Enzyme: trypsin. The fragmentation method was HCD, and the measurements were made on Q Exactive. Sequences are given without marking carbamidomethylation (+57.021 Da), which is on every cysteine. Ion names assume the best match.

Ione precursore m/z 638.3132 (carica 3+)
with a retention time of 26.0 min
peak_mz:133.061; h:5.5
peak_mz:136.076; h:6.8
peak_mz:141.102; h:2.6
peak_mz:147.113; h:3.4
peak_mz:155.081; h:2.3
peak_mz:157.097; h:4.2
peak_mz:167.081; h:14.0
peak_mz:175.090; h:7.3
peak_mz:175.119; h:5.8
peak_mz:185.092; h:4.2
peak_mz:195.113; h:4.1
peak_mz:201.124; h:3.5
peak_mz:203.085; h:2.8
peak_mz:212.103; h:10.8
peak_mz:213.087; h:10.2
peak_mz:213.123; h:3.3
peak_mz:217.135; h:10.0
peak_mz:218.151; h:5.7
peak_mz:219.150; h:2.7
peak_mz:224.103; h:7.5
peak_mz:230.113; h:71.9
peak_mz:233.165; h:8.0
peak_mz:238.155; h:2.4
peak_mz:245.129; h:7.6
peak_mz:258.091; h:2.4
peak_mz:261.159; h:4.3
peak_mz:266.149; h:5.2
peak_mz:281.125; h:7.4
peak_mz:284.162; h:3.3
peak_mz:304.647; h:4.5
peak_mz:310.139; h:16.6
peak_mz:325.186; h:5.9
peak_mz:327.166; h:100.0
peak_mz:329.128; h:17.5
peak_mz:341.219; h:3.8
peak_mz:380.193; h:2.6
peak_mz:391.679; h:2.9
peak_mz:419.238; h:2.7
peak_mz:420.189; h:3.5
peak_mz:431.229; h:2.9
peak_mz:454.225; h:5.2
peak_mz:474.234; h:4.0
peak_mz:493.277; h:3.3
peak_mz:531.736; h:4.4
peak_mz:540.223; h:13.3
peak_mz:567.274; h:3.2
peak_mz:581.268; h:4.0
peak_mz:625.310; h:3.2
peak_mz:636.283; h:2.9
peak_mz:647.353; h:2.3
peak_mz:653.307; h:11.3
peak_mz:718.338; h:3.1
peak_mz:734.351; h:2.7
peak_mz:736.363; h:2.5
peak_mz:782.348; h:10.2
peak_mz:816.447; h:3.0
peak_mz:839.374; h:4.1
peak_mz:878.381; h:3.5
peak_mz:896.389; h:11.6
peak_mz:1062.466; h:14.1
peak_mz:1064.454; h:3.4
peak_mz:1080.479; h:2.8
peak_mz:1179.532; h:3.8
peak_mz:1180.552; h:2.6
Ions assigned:
* 133.061 = y1
* 230.113 = y2
* 327.166 = y3
* 474.234 = y4
* 258.091 = b2
* 329.128 = b3
* 540.223 = b5
* 653.307 = b6
* 782.348 = b7
* 839.374 = b8
* 896.389 = b9
* 1080.479 = b11
* 212.103 = y2-H2O
* 213.087 = y2-NH3
* 310.139 = y3-NH3
* 636.283 = b6-NH3
* 878.381 = b9-H2O
* 1062.466 = b11-H2O
* 625.310 = a6
* 155.081 = int GP
* 157.097 = int PS-CO
* 167.081 = int PS-H2O
* 185.092 = int PS
* 195.113 = int PP
* 217.135 = int FP-CO
* 233.165 = int FI-CO
* 245.129 = int FP
* 261.159 = int FI
* 266.149 = int PAP
* 284.162 = int PSV
* 325.186 = int PNL
* 380.193 = int PAPN
* 431.229 = int PSVF
* 493.277 = int PAPNL
Rank 1: CPAPNLEGGPSVFIFPPN [very strong, 99%]
Molecular formula: C88H129N21O25S; Monoisotopic mass: 1911.9189 Da; Mass error: -0.6 ppm; Explained intensity: 77%; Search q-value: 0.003; Stretches of unproven order: C1-P2, P4-N5, P10-S11, V12-I14